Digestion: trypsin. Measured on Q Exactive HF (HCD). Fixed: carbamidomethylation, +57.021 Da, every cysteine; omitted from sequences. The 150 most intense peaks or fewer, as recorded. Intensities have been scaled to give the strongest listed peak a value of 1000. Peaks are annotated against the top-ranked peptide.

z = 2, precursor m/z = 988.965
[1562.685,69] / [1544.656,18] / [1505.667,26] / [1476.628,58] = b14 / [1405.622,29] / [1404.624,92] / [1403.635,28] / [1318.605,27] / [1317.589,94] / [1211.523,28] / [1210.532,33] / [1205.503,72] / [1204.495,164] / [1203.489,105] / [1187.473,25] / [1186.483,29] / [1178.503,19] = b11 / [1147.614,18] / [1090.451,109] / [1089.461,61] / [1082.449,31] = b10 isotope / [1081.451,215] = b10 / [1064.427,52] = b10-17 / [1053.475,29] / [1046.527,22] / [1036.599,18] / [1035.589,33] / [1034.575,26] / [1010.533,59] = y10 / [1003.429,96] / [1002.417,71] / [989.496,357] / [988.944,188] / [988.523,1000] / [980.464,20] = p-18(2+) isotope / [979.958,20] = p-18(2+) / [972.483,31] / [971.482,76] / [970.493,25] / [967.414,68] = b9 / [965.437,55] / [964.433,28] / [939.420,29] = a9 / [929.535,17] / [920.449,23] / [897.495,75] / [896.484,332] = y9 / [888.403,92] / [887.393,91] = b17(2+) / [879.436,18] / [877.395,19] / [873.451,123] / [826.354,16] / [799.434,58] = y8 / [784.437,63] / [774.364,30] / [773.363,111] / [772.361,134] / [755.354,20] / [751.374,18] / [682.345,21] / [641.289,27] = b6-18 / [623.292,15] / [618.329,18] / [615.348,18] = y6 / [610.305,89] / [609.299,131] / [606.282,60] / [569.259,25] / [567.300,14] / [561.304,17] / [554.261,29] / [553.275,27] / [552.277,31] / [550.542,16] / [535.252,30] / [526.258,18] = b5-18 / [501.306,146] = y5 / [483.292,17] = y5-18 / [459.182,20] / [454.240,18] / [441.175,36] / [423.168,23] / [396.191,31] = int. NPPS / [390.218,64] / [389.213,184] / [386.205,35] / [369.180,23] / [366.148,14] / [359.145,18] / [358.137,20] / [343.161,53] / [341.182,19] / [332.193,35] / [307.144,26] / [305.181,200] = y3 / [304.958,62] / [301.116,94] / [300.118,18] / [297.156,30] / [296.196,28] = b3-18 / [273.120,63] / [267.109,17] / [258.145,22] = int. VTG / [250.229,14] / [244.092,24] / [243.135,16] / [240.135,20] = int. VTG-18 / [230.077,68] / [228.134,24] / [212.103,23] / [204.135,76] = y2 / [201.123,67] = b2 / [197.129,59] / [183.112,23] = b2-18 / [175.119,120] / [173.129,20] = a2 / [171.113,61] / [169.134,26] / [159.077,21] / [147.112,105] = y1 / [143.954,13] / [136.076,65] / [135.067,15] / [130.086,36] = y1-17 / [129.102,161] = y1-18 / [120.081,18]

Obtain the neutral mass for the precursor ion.
1975.915 Da, calculated as (m/z − 1.00728) × 2.

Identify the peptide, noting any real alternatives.
#1 LSLDDDGNHNPPSNPVTGK, near certain, 99%
Further peaks fit a co-eluting peptide: IGGDAGTSLNSNDYGYGGQK, 2+, precursor 987.44. Ions: 171.113 (b2), 228.134 (b3), 332.193 (y3), 343.161 (b4), 389.213 (y4), 552.277 (y5), 609.299 (y6), 772.361 (y7)